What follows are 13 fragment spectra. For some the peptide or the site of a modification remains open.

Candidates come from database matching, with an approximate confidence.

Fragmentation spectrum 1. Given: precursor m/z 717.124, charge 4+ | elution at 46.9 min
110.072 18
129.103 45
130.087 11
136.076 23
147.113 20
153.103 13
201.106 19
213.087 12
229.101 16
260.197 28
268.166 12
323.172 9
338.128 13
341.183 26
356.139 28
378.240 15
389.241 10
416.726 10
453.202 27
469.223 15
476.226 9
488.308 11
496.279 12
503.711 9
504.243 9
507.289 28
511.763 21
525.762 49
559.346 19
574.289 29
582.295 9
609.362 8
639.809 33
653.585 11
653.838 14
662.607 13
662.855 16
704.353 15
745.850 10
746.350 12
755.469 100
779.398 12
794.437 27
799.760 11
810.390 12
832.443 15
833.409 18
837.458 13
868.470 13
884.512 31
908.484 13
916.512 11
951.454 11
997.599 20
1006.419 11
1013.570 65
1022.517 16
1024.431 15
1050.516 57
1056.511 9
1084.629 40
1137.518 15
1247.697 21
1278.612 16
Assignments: 147.113 -> y1+ +K, 260.197 -> y2+ +L, 389.241 -> y3+ +E, 488.308 -> y4+ +V, 559.346 -> y5+ +A, 755.469 -> y7+ +PV, 378.240 -> y7++, 884.512 -> y8+ +E, 997.599 -> y9+ +L, 1084.629 -> y10+ +S, 1247.697 -> y11+ +Y, 794.437 -> y14++ +PDK, 908.484 -> y16++ +PM, 799.760 -> y22+++, 837.458 -> y23+++ +L, 662.607 -> y24++++ +H, 356.139 -> b3+ +MSH, 469.223 -> b4+ +L, 779.398 -> b7+ +GRP, 951.454 -> b9+ +DG, 476.226 -> b9++, 1050.516 -> b10+ +V, 525.762 -> b10++, 574.289 -> b11++ +P, 1278.612 -> b12+ +M, 639.809 -> b12++, 745.850 -> b14++ +PD, 129.103 -> y1-H2O+, 130.087 -> y1-NH3+, 338.128 -> b3-H2O+, 1022.517 -> a10+, 201.106 -> int(PM-CO), 213.087 -> int(PD), 229.101 -> int(PM), 268.166 -> int(PVA), 341.183 -> int(PDK), 496.279 -> int(PVAVE), 504.243 -> int(PDKY), 609.362 -> int(PVAVEL), 110.072 -> H immonium, 136.076 -> Y immonium, 662.855 -> y24++++ 13C, 746.350 -> b14++ 13C
Ranking:
1. MSHLGRPDGVPMPDKYSLEPVAVELK (confident, 99%)
PTMs: none; Chemical formula: C127H205N33O38S2; Calculated mass: 2864.4565 Da; Order not shown by the fragments: M1-S2, G5-P7, D8-G9, P13-D14, P20-V21

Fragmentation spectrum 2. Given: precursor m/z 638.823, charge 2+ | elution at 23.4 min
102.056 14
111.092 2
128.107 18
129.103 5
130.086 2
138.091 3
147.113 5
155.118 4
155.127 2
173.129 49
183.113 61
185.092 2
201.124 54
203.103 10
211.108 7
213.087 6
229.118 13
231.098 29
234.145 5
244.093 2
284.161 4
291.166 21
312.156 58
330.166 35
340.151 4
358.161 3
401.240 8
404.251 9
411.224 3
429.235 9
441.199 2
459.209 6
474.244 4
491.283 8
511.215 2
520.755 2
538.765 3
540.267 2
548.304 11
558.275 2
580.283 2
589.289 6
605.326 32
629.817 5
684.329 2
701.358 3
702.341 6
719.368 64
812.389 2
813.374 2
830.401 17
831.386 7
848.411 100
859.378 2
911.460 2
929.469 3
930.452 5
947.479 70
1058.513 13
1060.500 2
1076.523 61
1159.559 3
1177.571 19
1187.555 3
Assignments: 147.113 -> y1+ +K, 234.145 -> y2+ +S, 291.166 -> y3+ +G, 404.251 -> y4+ +L, 491.283 -> y5+ +S, 548.304 -> y6+ +G, 605.326 -> y7+ +G, 719.368 -> y8+ +N, 848.411 -> y9+ +E, 947.479 -> y10+ +V, 474.244 -> y10++, 1076.523 -> y11+ +E, 538.765 -> y11++, 1177.571 -> y12+ +T, 589.289 -> y12++, 201.124 -> b2+ +VT, 330.166 -> b3+ +E, 429.235 -> b4+ +V, 558.275 -> b5+ +E, 129.103 -> y1-H2O+, 130.086 -> y1-NH3+, 701.358 -> y8-H2O+, 702.341 -> y8-NH3+, 830.401 -> y9-H2O+, 831.386 -> y9-NH3+, 929.469 -> y10-H2O+, 930.452 -> y10-NH3+, 1058.513 -> y11-H2O+, 1159.559 -> y12-H2O+, 580.283 -> y12-H2O++, 183.113 -> b2-H2O+, 312.156 -> b3-H2O+, 411.224 -> b4-H2O+, 540.267 -> b5-H2O+, 173.129 -> a2+, 401.240 -> a4+, 629.817 -> prec-H2O++, 203.103 -> int(TE-CO), 211.108 -> int(EV-H2O), 213.087 -> int(TE-H2O), 229.118 -> int(EV), 231.098 -> int(TE), 244.093 -> int(EN), 340.151 -> int(EVE-H2O), 358.161 -> int(EVE), 459.209 -> int(TEVE), 102.056 -> E immonium
Ranking:
1. VTEVENGGSLGSK (confident, 99%)
PTMs: none; Chemical formula: C52H89N15O22; Calculated mass: 1275.6307 Da; Order not shown by the fragments: none

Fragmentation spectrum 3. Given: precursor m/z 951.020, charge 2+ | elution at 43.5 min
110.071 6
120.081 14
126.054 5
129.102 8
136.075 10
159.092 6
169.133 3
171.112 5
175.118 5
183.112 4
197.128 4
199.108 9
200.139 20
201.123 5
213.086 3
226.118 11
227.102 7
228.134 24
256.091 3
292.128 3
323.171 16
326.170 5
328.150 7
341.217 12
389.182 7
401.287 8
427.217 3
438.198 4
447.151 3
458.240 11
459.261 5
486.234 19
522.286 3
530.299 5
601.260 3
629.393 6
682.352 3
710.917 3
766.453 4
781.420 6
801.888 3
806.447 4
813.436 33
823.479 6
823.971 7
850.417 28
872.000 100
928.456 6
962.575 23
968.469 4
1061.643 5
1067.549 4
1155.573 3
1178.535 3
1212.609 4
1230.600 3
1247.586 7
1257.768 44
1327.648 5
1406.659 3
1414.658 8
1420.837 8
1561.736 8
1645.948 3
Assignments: 401.287 -> y3+ +RII, 629.393 -> y5+ +LD, 766.453 -> y6+ +H, 962.575 -> y8+ +PV, 1061.643 -> y9+ +V, 1257.768 -> y11+ +PV, 1420.837 -> y12+ +Y, 710.917 -> y12++, 1645.948 -> y14+ +PQ, 823.479 -> y14++, 872.000 -> y15++ +P, 256.091 -> b2+ +[+43.0058]-DP, 323.171 -> int(PPQ), 389.182 -> int(PQY), 459.261 -> int(YPVV), 486.234 -> int(PPQY), 682.352 -> int(PPQYPV), 110.071 -> H immonium, 136.075 -> Y immonium
Ranking:
1. [+43.0058]-DPPQYPVVPVHLDRII (confident, 99%)
PTMs: carbamylation on the N-terminus; Chemical formula: C88H137N23O24; Calculated mass: 1900.0207 Da; Order not shown by the fragments: P3-Q4, P6-V7, P9-V10, L12-D13, R14-I16

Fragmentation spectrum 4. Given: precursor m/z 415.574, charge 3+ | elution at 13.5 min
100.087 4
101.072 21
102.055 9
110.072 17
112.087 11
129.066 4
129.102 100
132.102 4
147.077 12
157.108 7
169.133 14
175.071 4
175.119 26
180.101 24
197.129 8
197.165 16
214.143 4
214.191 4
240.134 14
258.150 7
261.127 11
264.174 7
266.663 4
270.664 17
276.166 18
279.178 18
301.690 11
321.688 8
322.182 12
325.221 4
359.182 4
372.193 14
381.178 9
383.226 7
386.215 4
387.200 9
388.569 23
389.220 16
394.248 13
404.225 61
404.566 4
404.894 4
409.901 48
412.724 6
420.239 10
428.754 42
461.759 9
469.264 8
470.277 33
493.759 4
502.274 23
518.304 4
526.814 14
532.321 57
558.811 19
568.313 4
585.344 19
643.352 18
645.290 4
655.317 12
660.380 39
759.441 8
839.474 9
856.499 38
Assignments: 175.119 -> y1+ +R, 276.166 -> y2+ +T, 404.225 -> y3+ +Q, 532.321 -> y4+ +K, 266.663 -> y4++, 660.380 -> y5+ +Q, 759.441 -> y6+ +V, 856.499 -> y7+ +P, 428.754 -> y7++, 502.274 -> y8++ +M[+15.9949], 558.811 -> y9++ +I, 389.220 -> b3+ +KIM[+15.9949], 585.344 -> b5+ +PV, 157.108 -> y1-H2O+, 386.215 -> y3-H2O+, 387.200 -> y3-NH3+, 258.150 -> y4-NH3++, 643.352 -> y5-NH3+, 321.688 -> y5-H2O++, 322.182 -> y5-NH3++, 839.474 -> y7-NH3+, 420.239 -> y7-NH3++, 493.759 -> y8-NH3++, 526.814 -> y9-CH4SO++, 325.221 -> b3-CH4SO+, 372.193 -> b3-NH3+, 568.313 -> b5-NH3+, 214.191 -> a2+, 409.901 -> prec-NH3+++, 169.133 -> int(PV-CO), 197.129 -> int(PV), 261.127 -> int(IM[+15.9949]), 101.072 -> Q immonium, 112.087 -> R-NH3 immonium
Ranking:
1. KIM[+15.9949]PVQKQTR (confident, 99%)
PTMs: oxidation on M3; Chemical formula: C53H97N17O15S; Calculated mass: 1243.7071 Da; Order not shown by the fragments: none

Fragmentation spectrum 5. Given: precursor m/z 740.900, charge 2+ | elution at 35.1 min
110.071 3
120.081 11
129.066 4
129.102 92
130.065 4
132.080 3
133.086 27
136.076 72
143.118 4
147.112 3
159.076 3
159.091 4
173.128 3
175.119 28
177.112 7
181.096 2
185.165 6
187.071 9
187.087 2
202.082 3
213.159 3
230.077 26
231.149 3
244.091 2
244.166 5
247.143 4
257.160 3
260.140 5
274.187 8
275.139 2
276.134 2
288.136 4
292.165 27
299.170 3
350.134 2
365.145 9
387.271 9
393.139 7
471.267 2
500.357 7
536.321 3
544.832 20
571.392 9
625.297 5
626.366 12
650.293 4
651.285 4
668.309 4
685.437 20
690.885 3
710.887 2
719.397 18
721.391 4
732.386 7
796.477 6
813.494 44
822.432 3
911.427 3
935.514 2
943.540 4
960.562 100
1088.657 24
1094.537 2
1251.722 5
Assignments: 175.119 -> y1+ +R, 274.187 -> y2+ +V, 387.271 -> y3+ +L, 500.357 -> y4+ +L, 571.392 -> y5+ +A, 685.437 -> y6+ +N, 813.494 -> y7+ +Q, 960.562 -> y8+ +F, 1088.657 -> y9+ +K, 544.832 -> y9++, 1251.722 -> y10+ +Y, 626.366 -> y10++, 690.885 -> y11++ +E, 230.077 -> b2+ +[+43.0058]-GE, 393.139 -> b3+ +Y, 668.309 -> b5+ +KF, 1094.537 -> b9+, 257.160 -> y2-NH3+, 943.540 -> y8-NH3+, 536.321 -> y9-NH3++, 650.293 -> b5-H2O+, 202.082 -> a2+, 365.145 -> a3+, 732.386 -> prec-NH3++, 185.165 -> int(LV-CO), 213.159 -> int(LV), 276.134 -> int(FQ), 292.165 -> int(YK), 299.170 -> int(NAL), 120.081 -> F immonium, 136.076 -> Y immonium
Ranking:
1. [+43.0058]-GEYKFQNALLVR (confident, 99%)
PTMs: carbamylation on the N-terminus; Chemical formula: C67H105N19O19; Calculated mass: 1479.7834 Da; Order not shown by the fragments: none

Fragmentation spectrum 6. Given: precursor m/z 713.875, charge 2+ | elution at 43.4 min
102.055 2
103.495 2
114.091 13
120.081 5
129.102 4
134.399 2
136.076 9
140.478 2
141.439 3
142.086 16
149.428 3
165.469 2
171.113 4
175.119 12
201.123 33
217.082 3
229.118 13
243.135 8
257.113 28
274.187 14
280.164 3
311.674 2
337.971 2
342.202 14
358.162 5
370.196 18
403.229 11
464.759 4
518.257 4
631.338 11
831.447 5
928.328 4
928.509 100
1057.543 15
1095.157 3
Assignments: 175.119 -> y1+ +R, 274.187 -> y2+ +V, 403.229 -> y3+ +E, 518.257 -> y4+ +D, 631.338 -> y5+ +I, 831.447 -> y7+ +TV, 928.509 -> y8+ +P, 464.759 -> y8++, 1057.543 -> y9+ +E, 142.086 -> b1+ +[+42.0106]-V, 257.113 -> b2+ +D, 370.196 -> b3+ +L, 114.091 -> a1+, 229.118 -> a2+, 342.202 -> a3+, 201.123 -> int(TV), 243.135 -> int(LE), 358.162 -> int(DLE), 102.055 -> E immonium
Ranking:
1. [+42.0106]-VDLEPTVIDEVR (confident, 99%)
PTMs: acetylation on the N-terminus; Chemical formula: C62H103N15O23; Calculated mass: 1425.7351 Da; Order not shown by the fragments: T6-V7

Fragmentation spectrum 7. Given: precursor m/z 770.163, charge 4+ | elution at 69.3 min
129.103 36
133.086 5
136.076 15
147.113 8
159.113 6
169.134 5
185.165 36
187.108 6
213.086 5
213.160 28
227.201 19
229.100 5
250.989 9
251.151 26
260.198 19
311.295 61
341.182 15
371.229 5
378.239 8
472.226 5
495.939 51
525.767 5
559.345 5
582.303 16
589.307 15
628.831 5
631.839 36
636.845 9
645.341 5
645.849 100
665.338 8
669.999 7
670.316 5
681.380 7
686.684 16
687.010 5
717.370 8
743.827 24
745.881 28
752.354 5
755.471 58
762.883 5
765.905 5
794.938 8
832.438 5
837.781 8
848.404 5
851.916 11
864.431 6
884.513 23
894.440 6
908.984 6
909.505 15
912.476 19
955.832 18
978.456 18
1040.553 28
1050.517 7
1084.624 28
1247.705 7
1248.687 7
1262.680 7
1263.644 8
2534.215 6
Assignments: 147.113 -> y1+ +K, 260.198 -> y2+ +L, 559.345 -> y5+ +AVE, 755.471 -> y7+ +PV, 378.239 -> y7++, 884.513 -> y8+ +E, 1084.624 -> y10+ +SL, 1247.705 -> y11+ +Y, 955.832 -> y26+++, 213.160 -> b2+ +VL, 681.380 -> b6+, 582.303 -> b11++, 1262.680 -> b12+ +V, 631.839 -> b12++, 745.881 -> b14++ +PM, 851.916 -> b16++ +PD, 665.338 -> b18+++ +KY, 129.103 -> y1-H2O+, 371.229 -> y3-H2O+, 185.165 -> a2+, 765.905 -> prec-NH3++++, 341.182 -> int(PDK), 472.226 -> int(MPDK), 136.076 -> Y immonium
Ranking:
1. VLMSHLGRPDGVPMPDKYSLEPVAVELK (probable, 90%)
PTMs: none; Chemical formula: C138H225N35O40S2; Calculated mass: 3076.6089 Da; Order not shown by the fragments: V1-L2, M3-L6, G7-G11, P13-M14, P15-D16, S19-L20, P22-V23, A24-E26

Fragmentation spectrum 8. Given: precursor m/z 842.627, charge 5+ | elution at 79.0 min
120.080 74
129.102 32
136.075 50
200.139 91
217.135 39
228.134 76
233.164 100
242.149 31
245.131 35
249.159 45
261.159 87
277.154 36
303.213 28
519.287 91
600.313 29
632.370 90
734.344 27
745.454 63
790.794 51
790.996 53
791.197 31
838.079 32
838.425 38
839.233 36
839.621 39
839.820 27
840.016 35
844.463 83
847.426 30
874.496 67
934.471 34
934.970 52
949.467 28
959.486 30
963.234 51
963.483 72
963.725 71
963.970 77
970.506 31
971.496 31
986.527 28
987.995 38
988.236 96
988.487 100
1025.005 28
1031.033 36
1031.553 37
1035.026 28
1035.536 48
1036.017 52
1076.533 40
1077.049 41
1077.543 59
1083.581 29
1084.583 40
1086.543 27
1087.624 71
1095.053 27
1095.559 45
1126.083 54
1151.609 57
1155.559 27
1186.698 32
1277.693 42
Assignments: 1035.536 -> y17++, 261.159 -> b2+ +LF, 1155.559 -> b29+++, 970.506 -> y8-NH3+, 233.164 -> a2+, 120.080 -> F immonium, 136.075 -> Y immonium
Ranking:
1. LFVGGIKEDTEEHHLRDYFEEYGKIDTIEIITDRQ (possible, 60%)

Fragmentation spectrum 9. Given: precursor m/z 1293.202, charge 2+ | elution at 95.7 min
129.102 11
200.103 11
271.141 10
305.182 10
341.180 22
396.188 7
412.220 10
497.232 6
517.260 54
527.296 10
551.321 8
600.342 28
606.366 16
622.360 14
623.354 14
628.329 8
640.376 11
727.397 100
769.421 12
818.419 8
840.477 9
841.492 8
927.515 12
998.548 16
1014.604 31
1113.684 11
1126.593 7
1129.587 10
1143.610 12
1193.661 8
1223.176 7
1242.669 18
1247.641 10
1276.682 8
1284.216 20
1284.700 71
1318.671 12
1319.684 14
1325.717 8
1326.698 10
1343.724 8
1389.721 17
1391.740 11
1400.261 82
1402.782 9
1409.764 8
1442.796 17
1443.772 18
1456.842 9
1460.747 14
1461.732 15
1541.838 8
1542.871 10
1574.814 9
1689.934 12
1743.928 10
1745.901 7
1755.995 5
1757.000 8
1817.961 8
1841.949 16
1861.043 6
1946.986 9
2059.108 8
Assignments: 305.182 -> y3+ +KAS, 517.260 -> y5+ +PD, 727.397 -> y7+ +PL, 840.477 -> y8+ +I, 927.515 -> y9+ +S, 998.548 -> y10+ +A, 1129.587 -> y11+ +M, 1242.669 -> y12+ +L, 1442.796 -> y14+ +SI, 1541.838 -> y15+ +V, 2059.108 -> y19+, 1193.661 -> y22++ +AQK, 200.103 -> b2+ +QA, 271.141 -> b3+ +A, 527.296 -> b5+ +QK, 640.376 -> b6+ +L, 769.421 -> b7+ +E, 1143.610 -> b10+ +QFV, 1343.724 -> b12+ +SI, 1745.901 -> b16+, 622.360 -> b6-H2O+, 623.354 -> b6-NH3+, 1126.593 -> b10-NH3+, 1325.717 -> b12-H2O+, 1326.698 -> b12-NH3+, 1841.949 -> b17-NH3+, 1284.216 -> prec-H2O++, 1284.700 -> prec-NH3++, 341.180 -> int(PDK), 412.220 -> int(PDKA), 551.321 -> int(PLPDK)
Ranking:
1. QAAQKLEQFVSILMASIPLPDKAS (confident, 99%)
PTMs: none; Chemical formula: C116H193N29O35S; Calculated mass: 2584.3935 Da; Order not shown by the fragments: Q1-A2, Q4-K5, Q8-F9, S11-I12, P18-L19, P20-D21, K22-S24

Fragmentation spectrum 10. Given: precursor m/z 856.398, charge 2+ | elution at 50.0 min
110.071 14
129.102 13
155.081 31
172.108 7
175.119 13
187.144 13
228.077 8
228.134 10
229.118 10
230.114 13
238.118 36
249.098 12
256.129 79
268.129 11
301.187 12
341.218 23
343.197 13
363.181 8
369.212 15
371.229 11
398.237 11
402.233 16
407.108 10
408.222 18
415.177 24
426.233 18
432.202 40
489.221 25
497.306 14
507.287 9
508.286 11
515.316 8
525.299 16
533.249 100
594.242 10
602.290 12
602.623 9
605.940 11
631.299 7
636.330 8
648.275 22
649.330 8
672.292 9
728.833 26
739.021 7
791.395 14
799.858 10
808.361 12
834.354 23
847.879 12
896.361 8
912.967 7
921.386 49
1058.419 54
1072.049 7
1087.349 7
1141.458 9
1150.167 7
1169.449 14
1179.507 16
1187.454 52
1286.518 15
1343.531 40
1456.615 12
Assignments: 175.119 -> y1+ +R, 432.202 -> y3+ +PC[+57.0215], 533.249 -> y4+ +T, 648.275 -> y5+ +D, 834.354 -> y6+ +W, 921.386 -> y7+ +S, 594.242 -> y9++ +EH, 672.292 -> y11++ +GV, 728.833 -> y12++ +L, 155.081 -> b2+ +PG, 256.129 -> b3+ +T, 369.212 -> b4+ +L, 426.233 -> b5+ +G, 525.299 -> b6+ +V, 791.395 -> b8+ +EH, 415.177 -> y3-NH3+, 238.118 -> b3-H2O+, 408.222 -> b5-H2O+, 507.287 -> b6-H2O+, 636.330 -> b7-H2O+, 228.134 -> a3+, 341.218 -> a4+, 398.237 -> a5+, 497.306 -> a6+, 847.879 -> prec-NH3++, 229.118 -> int(VE), 371.229 -> int(TLGV), 110.071 -> H immonium
Ranking:
1. PGTLGVEHSWDTPC[+57.0215]R (confident, 99%)
PTMs: carbamidomethylation on C14; Chemical formula: C73H110N22O24S; Calculated mass: 1710.7784 Da; Order not shown by the fragments: P1-G2, E7-H8, P13-C14

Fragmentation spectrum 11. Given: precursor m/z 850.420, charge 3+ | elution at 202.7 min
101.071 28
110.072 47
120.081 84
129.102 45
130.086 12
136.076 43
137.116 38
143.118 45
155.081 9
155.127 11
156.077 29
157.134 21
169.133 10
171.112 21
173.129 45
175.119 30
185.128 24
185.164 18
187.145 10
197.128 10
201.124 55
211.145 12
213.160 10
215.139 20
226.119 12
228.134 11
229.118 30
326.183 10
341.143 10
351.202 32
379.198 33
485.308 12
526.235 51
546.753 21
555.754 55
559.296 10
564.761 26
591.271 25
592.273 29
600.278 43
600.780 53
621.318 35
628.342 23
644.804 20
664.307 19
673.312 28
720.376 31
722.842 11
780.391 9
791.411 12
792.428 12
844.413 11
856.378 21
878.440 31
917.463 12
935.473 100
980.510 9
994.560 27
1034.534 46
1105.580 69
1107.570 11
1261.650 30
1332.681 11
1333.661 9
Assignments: 156.077 -> y1+ +H, 326.183 -> y3+ +LG, 621.318 -> y6+ +GHT, 720.376 -> y7+ +V, 791.411 -> y8+ +A, 878.440 -> y9+ +S, 935.473 -> y10+ +G, 1034.534 -> y11+ +V, 1105.580 -> y12+ +A, 1261.650 -> y14+ +GV, 1332.681 -> y15+ +A, 226.119 -> b2+ +QP, 917.463 -> y10-H2O+, 379.198 -> b4-NH3+, 526.235 -> b5-NH3+, 856.378 -> b8-NH3+, 101.071 -> a1+, 844.413 -> prec-H2O+++, 228.134 -> int(AGV), 110.072 -> H immonium
Ranking:
1. QPGLM[+15.9949]AQMATTAAGVAVGSAVGHTLGH (probable, 85%)
2. QPGLMAQM[+15.9949]ATTAAGVAVGSAVGHTLGH (unlikely, 5%)
Too few site-determining ions to place the modification firmly.
PTMs: oxidation on M5; Chemical formula: C107H177N33O35S2; Calculated mass: 2548.2526 Da; Order not shown by the fragments: Q1-P2, G3-A12, G14-V15, G22-T24, L25-G26

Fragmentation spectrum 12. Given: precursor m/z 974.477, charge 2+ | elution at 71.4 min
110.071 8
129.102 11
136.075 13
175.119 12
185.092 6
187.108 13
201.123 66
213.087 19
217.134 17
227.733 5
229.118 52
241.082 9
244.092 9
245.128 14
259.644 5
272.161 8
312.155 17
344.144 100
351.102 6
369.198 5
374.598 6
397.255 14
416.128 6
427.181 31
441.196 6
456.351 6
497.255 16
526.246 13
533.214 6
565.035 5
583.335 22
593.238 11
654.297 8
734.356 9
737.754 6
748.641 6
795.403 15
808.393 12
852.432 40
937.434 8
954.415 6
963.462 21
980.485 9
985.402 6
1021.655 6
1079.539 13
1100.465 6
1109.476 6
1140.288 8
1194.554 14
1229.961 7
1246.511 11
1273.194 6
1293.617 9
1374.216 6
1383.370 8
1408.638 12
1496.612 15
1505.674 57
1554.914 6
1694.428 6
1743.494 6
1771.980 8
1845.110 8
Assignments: 397.255 -> y3+ +HLK, 583.335 -> y4+ +W, 795.403 -> y6+ +PD, 852.432 -> y7+ +G, 980.485 -> y8+ +Q, 229.118 -> b2+ +DI, 344.144 -> b3+ +D, 129.102 -> y1-H2O+, 963.462 -> y8-NH3+, 201.123 -> a2+, 312.155 -> int(DVP), 427.181 -> int(DVPD), 526.246 -> int(PDVN[+0.9840]V), 110.071 -> H immonium
Ranking:
1. DIDVPDVN[+0.9840]VQGPDWHLK (probable, 85%)
PTMs: deamidation on N8; Chemical formula: C87H130N22O29; Calculated mass: 1946.9374 Da; Order not shown by the fragments: D1-I2, V4-V9, P12-D13, H15-K17

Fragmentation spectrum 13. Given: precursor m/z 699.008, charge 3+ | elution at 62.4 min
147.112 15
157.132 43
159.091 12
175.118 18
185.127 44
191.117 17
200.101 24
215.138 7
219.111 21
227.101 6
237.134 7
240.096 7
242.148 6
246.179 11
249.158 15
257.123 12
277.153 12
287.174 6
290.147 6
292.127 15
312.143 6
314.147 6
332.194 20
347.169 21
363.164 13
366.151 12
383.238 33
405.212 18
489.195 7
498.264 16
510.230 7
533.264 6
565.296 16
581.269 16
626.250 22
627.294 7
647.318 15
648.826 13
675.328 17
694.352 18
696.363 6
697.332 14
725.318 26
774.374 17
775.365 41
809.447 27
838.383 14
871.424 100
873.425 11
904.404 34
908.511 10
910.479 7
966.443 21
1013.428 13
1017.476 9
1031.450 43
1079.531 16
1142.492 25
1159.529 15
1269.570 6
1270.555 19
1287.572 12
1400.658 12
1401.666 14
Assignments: 147.112 -> y1+ +K, 246.179 -> y2+ +V, 383.238 -> y3+ +H, 498.264 -> y4+ +D, 774.374 -> y6+ +FE, 871.424 -> y7+ +P, 1031.450 -> y8+ +C[+57.0215], 1287.572 -> y10+ +QQ, 1400.658 -> y11+ +L, 185.127 -> b2+ +IA, 332.194 -> b3+ +F, 694.352 -> b6+ +AQY, 1142.492 -> y9-NH3+, 1269.570 -> y10-H2O+, 1270.555 -> y10-NH3+, 157.132 -> a2+, 191.117 -> int(AF-CO), 200.101 -> int(AQ), 219.111 -> int(AF), 237.134 -> int(HV), 242.148 -> int(LQ), 249.158 -> int(YL-CO), 257.123 -> int(QQ), 277.153 -> int(YL), 290.147 -> int(AFA), 292.127 -> int(QY), 347.169 -> int(FAQ), 363.164 -> int(AQY), 405.212 -> int(QYL), 489.195 -> int(PFED), 510.230 -> int(FAQY), 626.250 -> int(PFEDH), 725.318 -> int(PFEDHV), 1401.666 -> y11+ 13C
Ranking:
1. IAFAQYLQQC[+57.0215]PFEDHVK at M+1 (probable, 90%)
PTMs: carbamidomethylation on C10; Chemical formula: C96H140N24O27S; Calculated mass: 2093.0040 Da; Order not shown by the fragments: I1-A2, A4-Y6, F12-E13

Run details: This sample is of Homo sapiens origin. MS2 fragmentation method: HCD.